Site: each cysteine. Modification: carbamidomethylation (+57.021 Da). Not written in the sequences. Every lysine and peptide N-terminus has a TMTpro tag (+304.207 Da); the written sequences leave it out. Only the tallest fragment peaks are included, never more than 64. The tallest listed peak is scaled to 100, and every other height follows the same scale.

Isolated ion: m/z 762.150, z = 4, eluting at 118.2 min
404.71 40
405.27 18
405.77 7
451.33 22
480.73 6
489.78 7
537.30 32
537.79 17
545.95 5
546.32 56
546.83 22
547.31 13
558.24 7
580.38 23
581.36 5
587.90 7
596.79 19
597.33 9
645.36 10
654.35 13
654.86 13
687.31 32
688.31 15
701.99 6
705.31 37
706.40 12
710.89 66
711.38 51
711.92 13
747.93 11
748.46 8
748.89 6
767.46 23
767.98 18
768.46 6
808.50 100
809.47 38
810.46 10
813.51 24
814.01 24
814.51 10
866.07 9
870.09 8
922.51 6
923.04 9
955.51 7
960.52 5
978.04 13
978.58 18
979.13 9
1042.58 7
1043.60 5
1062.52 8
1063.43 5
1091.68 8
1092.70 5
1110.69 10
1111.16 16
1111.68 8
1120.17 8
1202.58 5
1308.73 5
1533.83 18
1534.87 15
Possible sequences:
1) ELSQDTITDLLPNVCSFPMEK	high
Calculated monoisotopic mass: 3044.5696 Da; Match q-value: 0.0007; From protein: Serine peptidase inhibitor, Kunitz type 3 (SPINT3, G7N4Q1); Location: 22-42; Taxon: Macaca mulatta; Measured neutral mass: 3044.571 Da; Specificity: one end was not made by the enzyme
What each peak is:
- 451.33: y1
- 580.38: y2
- 711.38: y3
- 808.50: y4
- 404.71: y4^2
- 955.51: y5
- 1042.58: y6
- 1202.58: y7
- 813.51: y11^2
- 870.09: y12^2
- 978.04: y14^2
- 489.78: b6^2
- 1091.68: b7
- 546.32: b7^2
- 596.79: b8^2
- 654.35: b9^2
- 710.89: b10^2
- 1533.83: b11
- 767.46: b11^2
- 922.51: b14^2
- 747.93: y10-18^2
- 960.52: b6-18
- 701.99: b10-18^2
- 1110.69: b17-18^2
- 581.36: y2 isotope
- 809.47: y4 isotope
- 1043.60: y6 isotope
- 1092.70: b7 isotope
- 1534.87: b11 isotope

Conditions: This one is from Macaca mulatta. Sample details: run type: fraction series; material: seminal fluid; mixed conditions: pre-THC, moderate THC, heavy THC and post-discontinuation samples plus pooled reference. Cleavage enzyme: trypsin. The experiment used Orbitrap Fusion as its mass spectrometer. Fragment m/z values are accurate only to about 0.5.